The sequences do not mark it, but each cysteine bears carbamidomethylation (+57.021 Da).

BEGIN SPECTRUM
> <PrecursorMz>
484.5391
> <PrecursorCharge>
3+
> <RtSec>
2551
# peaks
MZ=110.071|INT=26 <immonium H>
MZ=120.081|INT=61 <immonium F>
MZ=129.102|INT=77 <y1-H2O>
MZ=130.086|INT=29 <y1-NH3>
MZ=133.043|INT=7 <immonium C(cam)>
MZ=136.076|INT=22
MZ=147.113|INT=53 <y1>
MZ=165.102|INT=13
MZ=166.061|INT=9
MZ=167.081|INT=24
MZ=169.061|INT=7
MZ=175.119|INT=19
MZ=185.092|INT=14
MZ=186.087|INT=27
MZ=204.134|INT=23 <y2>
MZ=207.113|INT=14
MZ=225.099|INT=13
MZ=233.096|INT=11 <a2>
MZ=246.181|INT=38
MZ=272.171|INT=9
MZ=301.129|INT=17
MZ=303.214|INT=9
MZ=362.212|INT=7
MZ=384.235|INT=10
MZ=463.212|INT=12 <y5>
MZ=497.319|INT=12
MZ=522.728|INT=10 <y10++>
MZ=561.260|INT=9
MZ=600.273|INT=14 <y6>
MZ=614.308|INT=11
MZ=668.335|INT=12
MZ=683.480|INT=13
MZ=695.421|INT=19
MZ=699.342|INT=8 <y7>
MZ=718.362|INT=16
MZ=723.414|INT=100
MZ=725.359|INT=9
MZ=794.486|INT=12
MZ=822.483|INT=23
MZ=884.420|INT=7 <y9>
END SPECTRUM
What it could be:
- EMFCGQVHSGN[Deamidated]GK (prob. 95%)
Elemental formula: C59H90N18O21S2 | Precursor error: -1.0 ppm | Intensity explained: 41% | Bonds covered: 7 of 12

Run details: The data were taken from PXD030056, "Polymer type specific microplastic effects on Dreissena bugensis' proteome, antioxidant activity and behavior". The biological material was derived from Dreissena rostriformis bugensis. The peptides result from digestion with trypsin. Measurements were performed with Q Exactive HF-X as the instrument.